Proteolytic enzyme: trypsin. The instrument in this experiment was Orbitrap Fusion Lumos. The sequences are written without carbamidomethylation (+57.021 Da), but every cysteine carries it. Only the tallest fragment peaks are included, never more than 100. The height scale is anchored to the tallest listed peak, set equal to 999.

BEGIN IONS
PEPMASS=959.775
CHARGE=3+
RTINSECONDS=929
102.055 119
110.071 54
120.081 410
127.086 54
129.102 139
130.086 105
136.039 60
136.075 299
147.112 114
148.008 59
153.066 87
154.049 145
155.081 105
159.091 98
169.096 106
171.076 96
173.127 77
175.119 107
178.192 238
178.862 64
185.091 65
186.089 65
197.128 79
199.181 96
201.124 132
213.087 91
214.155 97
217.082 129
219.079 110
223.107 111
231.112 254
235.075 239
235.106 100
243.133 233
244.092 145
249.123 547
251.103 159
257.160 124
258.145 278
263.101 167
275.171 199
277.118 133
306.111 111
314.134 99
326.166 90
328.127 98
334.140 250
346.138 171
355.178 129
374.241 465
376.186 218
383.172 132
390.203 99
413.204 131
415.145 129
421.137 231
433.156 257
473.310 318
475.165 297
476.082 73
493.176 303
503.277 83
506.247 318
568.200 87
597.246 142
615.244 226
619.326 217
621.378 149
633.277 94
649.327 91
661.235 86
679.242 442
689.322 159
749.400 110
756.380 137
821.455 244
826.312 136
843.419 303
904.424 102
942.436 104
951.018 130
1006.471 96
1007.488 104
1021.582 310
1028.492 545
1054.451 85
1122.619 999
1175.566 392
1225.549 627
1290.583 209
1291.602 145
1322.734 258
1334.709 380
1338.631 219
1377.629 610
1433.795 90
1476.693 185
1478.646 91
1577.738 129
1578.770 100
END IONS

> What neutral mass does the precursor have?
2876.303 Da, the result of (m/z minus 1.00728) times 3.

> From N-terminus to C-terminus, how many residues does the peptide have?
It has 25 residues.

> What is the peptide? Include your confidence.
* EFSM[Oxidation]ADFLLETTVSDFGQSHLTEEK | almost certain

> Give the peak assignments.
102.055 is a(1) | 110.071 is imm H | 120.081 is imm F | 129.102 is y(1)-18 | 130.086 is y(1)-17 | 147.112 is y(1) | 249.123 is a(2) | 258.145 is y(2)-18 | 277.118 is b(2) | 306.111 is internal SM[Oxidation]A | 334.140 is internal ADF | 346.138 is b(3)-18 | 374.241 is internal FLL | 376.186 is internal DFL | 413.204 is y(7)-18^2 | 421.137 is internal SM[Oxidation]AD | 493.176 is b(4)-18 | 506.247 is y(4) | 619.326 is y(5) | 679.242 is b(6)-18 | 689.322 is y(12)^2 | 756.380 is y(6) | 826.312 is b(7)-18 | 843.419 is y(7) | 904.424 is y(16)^2 | 1028.492 is y(9) | 1175.566 is y(10) | 1290.583 is y(11) | 1377.629 is y(12) | 1476.693 is y(13) | 1577.738 is y(14)

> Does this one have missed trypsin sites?
No.